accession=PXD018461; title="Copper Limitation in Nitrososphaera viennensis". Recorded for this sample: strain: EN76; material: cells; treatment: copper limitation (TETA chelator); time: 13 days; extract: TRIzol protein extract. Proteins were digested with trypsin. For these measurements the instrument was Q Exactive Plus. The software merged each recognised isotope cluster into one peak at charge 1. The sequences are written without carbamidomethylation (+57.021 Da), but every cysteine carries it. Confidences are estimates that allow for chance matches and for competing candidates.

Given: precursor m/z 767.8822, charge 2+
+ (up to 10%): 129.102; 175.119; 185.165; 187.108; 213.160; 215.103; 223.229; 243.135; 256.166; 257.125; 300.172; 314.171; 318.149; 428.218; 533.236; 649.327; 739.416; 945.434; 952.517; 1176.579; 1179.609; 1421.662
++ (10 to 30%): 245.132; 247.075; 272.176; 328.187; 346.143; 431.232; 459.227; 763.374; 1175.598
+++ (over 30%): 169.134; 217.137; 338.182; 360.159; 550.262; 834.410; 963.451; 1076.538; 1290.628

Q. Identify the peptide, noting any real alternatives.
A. IMDVIEANVPDYR
Conf.: very strong, 99%

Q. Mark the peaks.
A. 175.119: y(1), 185.165: VI-CO internal, 187.108: DV-CO internal, 213.160: VI internal, 215.103: DV internal, 217.137: a(2), 243.135: IE internal, 245.132: b(2), 247.075: MD internal, 314.171: IEA internal, 328.187: DVI internal, 338.182: y(2), 346.143: MDV internal, 360.159: b(3), 431.232: a(4), 459.227: b(4), 533.236: y(4)-NH3, 550.262: y(4), 649.327: y(5), 763.374: y(6), 834.410: y(7), 945.434: y(8)-H2O, 963.451: y(8), 1076.538: y(9), 1175.598: y(10), 1290.628: y(11), 1421.662: y(12)

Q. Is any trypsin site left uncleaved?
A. Zero.